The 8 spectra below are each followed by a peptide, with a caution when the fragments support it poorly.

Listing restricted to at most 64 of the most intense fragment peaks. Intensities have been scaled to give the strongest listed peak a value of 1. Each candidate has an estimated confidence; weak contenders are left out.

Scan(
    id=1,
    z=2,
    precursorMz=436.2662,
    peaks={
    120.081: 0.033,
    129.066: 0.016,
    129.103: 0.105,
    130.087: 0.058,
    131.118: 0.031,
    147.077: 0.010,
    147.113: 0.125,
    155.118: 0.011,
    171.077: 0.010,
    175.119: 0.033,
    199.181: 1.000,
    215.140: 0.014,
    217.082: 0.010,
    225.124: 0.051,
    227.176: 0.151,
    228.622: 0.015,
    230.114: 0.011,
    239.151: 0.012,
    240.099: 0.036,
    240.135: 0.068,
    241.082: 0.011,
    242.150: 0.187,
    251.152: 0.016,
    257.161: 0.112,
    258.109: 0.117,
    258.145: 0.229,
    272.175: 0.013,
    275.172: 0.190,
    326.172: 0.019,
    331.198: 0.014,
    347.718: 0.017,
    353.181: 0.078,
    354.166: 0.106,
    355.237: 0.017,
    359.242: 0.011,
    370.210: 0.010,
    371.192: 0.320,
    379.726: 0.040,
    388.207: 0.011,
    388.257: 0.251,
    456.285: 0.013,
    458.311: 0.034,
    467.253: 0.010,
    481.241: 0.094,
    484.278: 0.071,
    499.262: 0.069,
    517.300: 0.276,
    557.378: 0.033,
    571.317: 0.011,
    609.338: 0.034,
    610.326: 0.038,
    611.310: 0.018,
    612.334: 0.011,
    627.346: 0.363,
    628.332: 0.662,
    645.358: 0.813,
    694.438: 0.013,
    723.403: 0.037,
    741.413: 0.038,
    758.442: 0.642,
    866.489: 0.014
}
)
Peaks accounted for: 199.181: a(2), 645.358: y(5), 628.332: y(5)-NH3, 758.442: y(6), 627.346: y(5)-H2O, 371.192: internal LQE, 517.300: y(4), 388.257: y(3), 258.145: y(2)-NH3, 275.172: y(2), 242.150: internal LQ, 227.176: b(2), 147.113: y(1), 258.109: internal QE, 257.161: y(2)-H2O, 129.103: y(1)-H2O, 353.181: internal LQE-H2O, 484.278: b(4), 130.087: y(1)-NH3, 379.726: y(6)++, 741.413: y(6)-NH3, 240.099: internal QE-H2O, 355.237: b(3), 456.285: a(4), 230.114: internal QE-CO, 467.253: b(4)-NH3
Proposed peptide: LLQELQK, probability 95%
Mods: none | Mass error: +0.4 ppm

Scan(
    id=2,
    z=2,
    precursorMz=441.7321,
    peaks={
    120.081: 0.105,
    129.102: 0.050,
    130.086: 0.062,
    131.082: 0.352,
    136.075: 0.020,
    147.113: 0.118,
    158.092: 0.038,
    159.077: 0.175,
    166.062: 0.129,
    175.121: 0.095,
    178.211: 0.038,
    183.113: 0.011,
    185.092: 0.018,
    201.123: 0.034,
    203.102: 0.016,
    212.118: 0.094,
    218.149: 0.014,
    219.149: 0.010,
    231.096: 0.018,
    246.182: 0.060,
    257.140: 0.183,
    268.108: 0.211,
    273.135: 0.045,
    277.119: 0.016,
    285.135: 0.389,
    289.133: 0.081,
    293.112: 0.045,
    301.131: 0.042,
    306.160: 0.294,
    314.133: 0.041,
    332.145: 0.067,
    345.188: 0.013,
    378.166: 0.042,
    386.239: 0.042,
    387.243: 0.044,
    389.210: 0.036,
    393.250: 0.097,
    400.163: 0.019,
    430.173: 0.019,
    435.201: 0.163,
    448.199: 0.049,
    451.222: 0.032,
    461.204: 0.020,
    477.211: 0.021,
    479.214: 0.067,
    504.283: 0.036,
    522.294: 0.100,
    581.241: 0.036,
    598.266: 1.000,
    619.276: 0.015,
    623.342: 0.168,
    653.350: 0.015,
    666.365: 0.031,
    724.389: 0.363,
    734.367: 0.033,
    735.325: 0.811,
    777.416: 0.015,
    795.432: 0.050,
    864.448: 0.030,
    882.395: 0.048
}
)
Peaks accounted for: 724.389: y(6), 131.082: a(2), 159.077: b(2), 623.342: y(5), 147.113: y(1), 120.081: imm F, 522.294: y(4), 393.250: y(3), 332.145: internal TTE, 479.214: internal TTEF, 130.086: y(1)-NH3, 246.182: y(2), 795.432: y(7), 129.102: y(1)-H2O, 378.166: internal TEF, 314.133: internal TTE-H2O, 504.283: y(4)-H2O, 389.210: y(7)-H2O++, 777.416: y(7)-H2O, 619.276: b(6)-H2O
Proposed peptide: SATTEFVK, probability 99%
Mods: none | Mass error: +0.2 ppm

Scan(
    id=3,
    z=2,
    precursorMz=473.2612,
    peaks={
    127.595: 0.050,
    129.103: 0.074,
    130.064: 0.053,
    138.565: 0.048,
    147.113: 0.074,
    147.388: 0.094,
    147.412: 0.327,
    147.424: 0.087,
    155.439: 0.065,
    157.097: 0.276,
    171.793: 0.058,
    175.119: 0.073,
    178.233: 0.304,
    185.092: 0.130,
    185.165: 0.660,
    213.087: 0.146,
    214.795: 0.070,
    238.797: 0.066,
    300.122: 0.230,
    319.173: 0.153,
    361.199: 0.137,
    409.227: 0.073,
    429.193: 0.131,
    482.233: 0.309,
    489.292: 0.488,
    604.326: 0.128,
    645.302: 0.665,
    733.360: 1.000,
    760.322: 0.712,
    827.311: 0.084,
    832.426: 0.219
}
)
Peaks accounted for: 733.360: y(5), 185.165: a(2), 489.292: y(3), 832.426: y(6), 604.326: y(4), 147.113: y(1), 129.103: y(1)-H2O
Proposed peptide: LVEDWRK, probability 90%
Mods: none | Mass error: -0.1 ppm

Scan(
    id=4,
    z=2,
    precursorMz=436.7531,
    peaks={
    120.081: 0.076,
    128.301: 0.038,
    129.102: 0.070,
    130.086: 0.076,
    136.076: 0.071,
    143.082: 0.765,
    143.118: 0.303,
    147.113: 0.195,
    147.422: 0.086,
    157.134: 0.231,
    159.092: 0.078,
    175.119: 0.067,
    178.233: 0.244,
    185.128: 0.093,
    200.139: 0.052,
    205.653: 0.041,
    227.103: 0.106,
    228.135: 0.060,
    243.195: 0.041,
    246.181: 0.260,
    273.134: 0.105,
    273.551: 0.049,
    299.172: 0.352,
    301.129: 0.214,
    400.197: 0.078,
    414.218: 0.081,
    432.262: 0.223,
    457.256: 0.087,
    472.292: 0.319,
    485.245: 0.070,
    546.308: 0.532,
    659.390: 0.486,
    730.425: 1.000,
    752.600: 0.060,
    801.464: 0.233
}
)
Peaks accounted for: 730.425: y(6), 143.082: b(2), 546.308: y(4), 659.390: y(5), 299.172: internal AIN, 246.181: y(2), 801.464: y(7), 157.134: internal AI-CO, 432.262: y(3), 301.129: internal NW, 147.113: y(1), 273.134: internal NW-CO, 185.128: internal AI, 414.218: internal INW, 400.197: internal NWV, 159.092: imm W, 130.086: y(1)-NH3, 129.102: y(1)-H2O, 228.135: internal IN, 200.139: internal IN-CO
Proposed peptide: AAAINWVK, probability 99%
Mods: none | Mass error: +0.1 ppm

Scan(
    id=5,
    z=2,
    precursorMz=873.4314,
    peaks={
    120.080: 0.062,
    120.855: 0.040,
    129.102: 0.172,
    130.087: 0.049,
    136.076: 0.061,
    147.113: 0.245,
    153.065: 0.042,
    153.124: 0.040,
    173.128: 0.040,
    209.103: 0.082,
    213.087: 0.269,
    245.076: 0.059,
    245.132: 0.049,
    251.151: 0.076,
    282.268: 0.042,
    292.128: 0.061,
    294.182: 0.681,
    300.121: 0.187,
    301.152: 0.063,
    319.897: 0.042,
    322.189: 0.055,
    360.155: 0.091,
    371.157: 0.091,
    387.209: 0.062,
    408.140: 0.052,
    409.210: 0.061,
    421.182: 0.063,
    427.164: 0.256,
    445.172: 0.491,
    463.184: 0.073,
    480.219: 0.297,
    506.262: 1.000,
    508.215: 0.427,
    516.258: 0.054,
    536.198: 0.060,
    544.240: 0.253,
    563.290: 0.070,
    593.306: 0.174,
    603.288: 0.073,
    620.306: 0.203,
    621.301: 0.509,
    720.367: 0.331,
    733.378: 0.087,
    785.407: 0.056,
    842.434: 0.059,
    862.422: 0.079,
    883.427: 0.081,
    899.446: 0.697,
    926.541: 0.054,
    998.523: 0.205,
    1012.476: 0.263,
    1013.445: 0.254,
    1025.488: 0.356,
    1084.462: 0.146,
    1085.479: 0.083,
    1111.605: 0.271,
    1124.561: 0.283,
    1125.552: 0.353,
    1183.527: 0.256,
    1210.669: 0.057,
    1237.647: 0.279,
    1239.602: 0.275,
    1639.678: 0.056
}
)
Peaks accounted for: no assignments
Proposed peptide: unidentified

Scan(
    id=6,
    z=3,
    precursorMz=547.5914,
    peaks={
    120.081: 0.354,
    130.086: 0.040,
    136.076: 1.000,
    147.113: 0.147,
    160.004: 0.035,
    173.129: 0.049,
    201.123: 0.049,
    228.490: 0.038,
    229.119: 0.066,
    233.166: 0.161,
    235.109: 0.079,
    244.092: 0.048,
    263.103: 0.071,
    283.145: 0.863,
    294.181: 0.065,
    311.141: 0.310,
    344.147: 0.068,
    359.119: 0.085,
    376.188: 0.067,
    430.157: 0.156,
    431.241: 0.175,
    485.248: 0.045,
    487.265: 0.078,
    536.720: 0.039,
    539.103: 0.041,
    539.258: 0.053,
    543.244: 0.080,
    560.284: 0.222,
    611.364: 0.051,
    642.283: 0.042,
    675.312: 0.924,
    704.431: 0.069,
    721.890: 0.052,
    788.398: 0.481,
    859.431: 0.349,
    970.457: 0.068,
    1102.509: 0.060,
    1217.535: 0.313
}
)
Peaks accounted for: no assignments
Proposed peptide: unknown

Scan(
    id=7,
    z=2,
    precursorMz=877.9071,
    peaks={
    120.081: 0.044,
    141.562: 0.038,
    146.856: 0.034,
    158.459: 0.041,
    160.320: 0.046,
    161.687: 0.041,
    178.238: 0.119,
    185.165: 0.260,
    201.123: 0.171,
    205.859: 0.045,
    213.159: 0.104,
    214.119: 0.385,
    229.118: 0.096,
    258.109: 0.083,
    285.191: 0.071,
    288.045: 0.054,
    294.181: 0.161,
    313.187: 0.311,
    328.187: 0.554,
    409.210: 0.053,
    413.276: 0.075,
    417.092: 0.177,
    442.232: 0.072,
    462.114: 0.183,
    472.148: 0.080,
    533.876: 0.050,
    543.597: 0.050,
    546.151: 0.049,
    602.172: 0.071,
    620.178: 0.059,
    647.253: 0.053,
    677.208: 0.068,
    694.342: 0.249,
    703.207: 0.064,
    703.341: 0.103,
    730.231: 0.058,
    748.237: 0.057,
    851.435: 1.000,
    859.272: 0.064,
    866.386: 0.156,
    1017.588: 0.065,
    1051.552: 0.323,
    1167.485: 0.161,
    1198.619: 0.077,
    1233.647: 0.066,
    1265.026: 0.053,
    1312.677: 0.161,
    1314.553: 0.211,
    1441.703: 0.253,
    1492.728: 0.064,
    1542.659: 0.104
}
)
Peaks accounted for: no assignments
Proposed peptide: no reliable match

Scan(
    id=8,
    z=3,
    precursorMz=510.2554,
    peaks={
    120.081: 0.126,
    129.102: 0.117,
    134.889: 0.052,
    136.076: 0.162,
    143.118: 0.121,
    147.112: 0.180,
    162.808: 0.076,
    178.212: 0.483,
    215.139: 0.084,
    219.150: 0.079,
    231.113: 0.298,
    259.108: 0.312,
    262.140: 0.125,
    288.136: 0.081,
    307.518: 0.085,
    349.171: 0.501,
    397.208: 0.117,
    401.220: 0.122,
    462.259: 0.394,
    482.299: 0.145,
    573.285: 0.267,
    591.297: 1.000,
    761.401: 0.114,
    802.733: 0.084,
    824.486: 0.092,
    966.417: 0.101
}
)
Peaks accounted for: no assignments
Proposed peptide: no confident match

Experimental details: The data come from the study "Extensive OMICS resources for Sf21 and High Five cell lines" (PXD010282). The study covers Spodoptera frugiperda and Trichoplusia ni. The digestion used trypsin. Multiply charged fragments may be listed at their singly charged m/z, since the data were charge-deconvoluted.